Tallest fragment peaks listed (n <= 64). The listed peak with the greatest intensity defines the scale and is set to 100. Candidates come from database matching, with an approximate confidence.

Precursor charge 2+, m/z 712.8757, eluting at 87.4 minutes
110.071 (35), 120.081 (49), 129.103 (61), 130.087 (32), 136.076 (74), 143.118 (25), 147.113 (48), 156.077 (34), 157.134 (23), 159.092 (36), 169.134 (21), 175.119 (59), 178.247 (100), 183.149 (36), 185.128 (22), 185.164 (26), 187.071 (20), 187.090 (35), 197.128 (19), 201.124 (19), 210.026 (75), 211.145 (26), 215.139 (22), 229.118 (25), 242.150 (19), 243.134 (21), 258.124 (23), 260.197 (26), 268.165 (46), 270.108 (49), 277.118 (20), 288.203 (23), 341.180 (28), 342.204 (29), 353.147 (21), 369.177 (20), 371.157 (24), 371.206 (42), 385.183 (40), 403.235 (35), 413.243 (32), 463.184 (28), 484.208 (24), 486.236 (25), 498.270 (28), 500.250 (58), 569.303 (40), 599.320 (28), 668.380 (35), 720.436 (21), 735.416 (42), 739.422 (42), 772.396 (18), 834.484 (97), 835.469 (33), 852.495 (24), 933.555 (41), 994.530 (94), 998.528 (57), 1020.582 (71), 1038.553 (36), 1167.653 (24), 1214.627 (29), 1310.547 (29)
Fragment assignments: 175.119 (y1) | 735.416 (y6) | 834.484 (y7) | 933.555 (y8) | 1020.582 (y9) | 1167.653 (y10) | 998.528 (b10-18) | 120.081 (immonium F) | 136.076 (immonium Y)
Putative peptide: AGEFSVVNVIYAR
Assignment confidence: very likely, 90%
PTMs: none
Calculated mass: 1423.7460 Da
Intensity explained: 22%

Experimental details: Sample organism: Moorella thermoacetica ATCC 39073. Peptides were produced with trypsin as the protease. How were the spectra acquired? On Orbitrap Fusion Lumos, using HCD.